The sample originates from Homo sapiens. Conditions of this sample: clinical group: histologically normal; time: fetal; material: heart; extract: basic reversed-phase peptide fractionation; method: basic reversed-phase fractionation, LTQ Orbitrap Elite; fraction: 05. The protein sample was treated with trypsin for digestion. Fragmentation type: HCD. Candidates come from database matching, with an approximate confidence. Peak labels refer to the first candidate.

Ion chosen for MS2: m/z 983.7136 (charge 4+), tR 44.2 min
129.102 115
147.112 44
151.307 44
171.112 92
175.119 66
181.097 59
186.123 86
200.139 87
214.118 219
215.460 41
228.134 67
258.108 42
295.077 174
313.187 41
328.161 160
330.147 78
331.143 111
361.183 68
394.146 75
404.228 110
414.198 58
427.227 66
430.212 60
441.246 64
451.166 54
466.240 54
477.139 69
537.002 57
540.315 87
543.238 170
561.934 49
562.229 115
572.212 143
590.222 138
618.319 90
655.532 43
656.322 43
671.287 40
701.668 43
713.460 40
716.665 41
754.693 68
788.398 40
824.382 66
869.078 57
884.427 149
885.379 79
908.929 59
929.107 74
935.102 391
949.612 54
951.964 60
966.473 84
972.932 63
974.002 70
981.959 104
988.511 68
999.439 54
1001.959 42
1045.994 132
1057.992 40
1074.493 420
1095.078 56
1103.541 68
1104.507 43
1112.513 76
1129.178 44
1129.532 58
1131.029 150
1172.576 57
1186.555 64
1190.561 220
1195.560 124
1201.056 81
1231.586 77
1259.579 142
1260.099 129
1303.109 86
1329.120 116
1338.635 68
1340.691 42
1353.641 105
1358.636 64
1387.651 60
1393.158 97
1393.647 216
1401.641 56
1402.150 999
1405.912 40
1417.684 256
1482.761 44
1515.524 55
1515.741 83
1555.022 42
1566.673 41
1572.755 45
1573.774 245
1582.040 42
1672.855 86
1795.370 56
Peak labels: y_1-H2O 129.102 | y_1 147.112 | GI internal 171.112 | VN-CO internal 186.123 | NI-CO internal 200.139 | VN internal 214.118 | NI internal 228.134 | GAE internal 258.108 | VNV internal 313.187 | NVN internal 328.161 | C(+57.02)GI internal 331.143 | y_3 404.228 | PTSGA internal 414.198 | VNVN internal 427.227 | C(+57.02)GIV internal 430.212 | NVNI internal 441.246 | b_5 477.139 | PTSGAE internal 543.238 | a_6 562.229 | b_6-H2O 572.212 | b_6 590.222 | b_7-H2O 671.287 | y_22(3+) 716.665 | y_27(3+) 869.078 | b_9-NH3 885.379 | y_29(3+) 935.102 | b_31(3+) 966.473 | y_19-H2O(2+) 972.932 | y_19(2+) 981.959 | b_10-NH3 999.439 | y_21(2+) 1045.994 | y_22(2+) 1074.493 | b_11-NH3 1112.513 | b_11 1129.532 | y_23(2+) 1131.029 | y_24-H2O(2+) 1186.555 | y_24(2+) 1195.560 | y_26(2+) 1259.579 | y_27(2+) 1303.109 | y_28(2+) 1353.641 | y_29-H2O(2+) 1393.158 | y_29-NH3(2+) 1393.647 | y_29(2+) 1402.150 | y_31(2+) 1515.741 | y_15 1572.755
Peptide: GSDC(+57.02)GIVNVNIPTSGAEIGGAFGGEKHTGGGRESGSDAWK
How sure: 90%
Formula: C164H255N51O60S
Share of listed intensity explained: 59%
Protein match: Alpha-aminoadipic semialdehyde dehydrogenase (ALDH7A1, P49419)
Protein positions: 475-514
Species: Homo sapiens
Order not shown by the fragments: G1-G5, V7-V9, N10-I11, G15-A16, G20-A21, F22-E25, K26-G31, R32-D37, A38-W39